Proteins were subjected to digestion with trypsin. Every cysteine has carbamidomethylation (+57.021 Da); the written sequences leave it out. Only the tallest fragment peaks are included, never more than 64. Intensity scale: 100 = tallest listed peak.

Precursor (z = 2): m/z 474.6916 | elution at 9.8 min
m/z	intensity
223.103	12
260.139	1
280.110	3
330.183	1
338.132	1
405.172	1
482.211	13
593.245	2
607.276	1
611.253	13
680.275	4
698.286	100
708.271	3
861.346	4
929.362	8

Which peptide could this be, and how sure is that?
  SYSECFR: 99%

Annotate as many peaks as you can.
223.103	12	a2
260.139	1	?
280.110	3	?
330.183	1	?
338.132	1	b3
405.172	1	?
482.211	13	y3
593.245	2	y4-18
607.276	1	?
611.253	13	y4
680.275	4	y5-18
698.286	100	y5
708.271	3	?
861.346	4	y6
929.362	8	?